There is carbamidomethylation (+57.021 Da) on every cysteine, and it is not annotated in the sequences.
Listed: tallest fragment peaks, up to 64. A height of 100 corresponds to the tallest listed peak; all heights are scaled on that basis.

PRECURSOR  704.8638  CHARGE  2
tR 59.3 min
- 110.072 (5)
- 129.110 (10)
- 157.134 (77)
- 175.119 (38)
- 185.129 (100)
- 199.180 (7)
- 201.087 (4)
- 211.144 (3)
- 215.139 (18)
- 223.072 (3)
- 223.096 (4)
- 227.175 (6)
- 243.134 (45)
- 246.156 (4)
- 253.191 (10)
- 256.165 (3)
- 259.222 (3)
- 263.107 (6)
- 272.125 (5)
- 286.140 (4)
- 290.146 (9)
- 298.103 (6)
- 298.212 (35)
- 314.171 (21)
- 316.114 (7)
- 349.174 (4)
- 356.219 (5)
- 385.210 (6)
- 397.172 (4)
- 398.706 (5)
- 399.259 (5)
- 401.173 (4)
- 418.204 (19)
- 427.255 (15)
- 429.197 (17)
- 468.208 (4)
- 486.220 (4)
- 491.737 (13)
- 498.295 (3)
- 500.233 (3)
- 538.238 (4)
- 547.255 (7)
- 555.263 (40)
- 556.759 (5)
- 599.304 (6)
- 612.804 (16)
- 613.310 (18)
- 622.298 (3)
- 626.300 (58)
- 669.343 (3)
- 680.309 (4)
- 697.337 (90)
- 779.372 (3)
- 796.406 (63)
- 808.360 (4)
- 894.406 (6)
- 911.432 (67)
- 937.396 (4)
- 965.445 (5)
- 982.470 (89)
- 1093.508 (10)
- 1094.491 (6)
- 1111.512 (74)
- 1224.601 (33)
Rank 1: ALLEADVAAHQDR
Probability correct: 99%
Modifications: none; Elemental formula: C59H97N19O21; Monoisotopic mass: 1407.7106 Da; Explained intensity: 91%; Bonds covered: 12 of 12; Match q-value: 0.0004; Source protein: Spectrin alpha chain, non-erythrocytic 1 (SPTAN1, Q13813); Protein positions: 721-733; Protein's organism: Homo sapiens; Precursor neutral mass: 1407.713 Da; Residues whose order the peaks leave open: none
Assignments: y1 = 175.12, y2 = 290.15, y3 = 418.20, y4 = 555.26, y5 = 626.30, y6 = 697.34, y6^2 = 349.17, y7 = 796.41, y7^2 = 398.71, y8 = 911.43, y9 = 982.47, y9^2 = 491.74, y10 = 1111.51, y11 = 1224.60, y11^2 = 612.80, y12^2 = 669.34, b2 = 185.13, b3 = 298.21, b4 = 427.26, b5 = 498.30, y4-NH3 = 538.24, y6-NH3 = 680.31, y7-NH3 = 779.37, y8-NH3 = 894.41, y9-NH3 = 965.45, y10-H2O = 1093.51, y10-NH3 = 1094.49, y10-H2O^2 = 547.26, a2 = 157.13, a4 = 399.26, int(LL-CO) = 199.18, int(EA) = 201.09, int(LE-CO) = 215.14, int(LL) = 227.18, int(LE) = 243.13, int(ADV) = 286.14, int(EAD-H2O) = 298.10, int(LEA) = 314.17, int(EAD) = 316.11, int(LLE) = 356.22, int(LEAD) = 429.20, imm H = 110.07, y11^2 isotope = 613.31

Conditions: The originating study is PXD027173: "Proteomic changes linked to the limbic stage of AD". This sample is of Homo sapiens origin. Sample details: material: brain tissue, entorhinal cortex; clinical group: Alzheimer's disease (Braak stage III-IV); extract: NAS-d3 chemical acetylation, unenriched peptides (global proteome and acetylome). The enzyme used for digestion was trypsin. Measured on Q Exactive HF (HCD).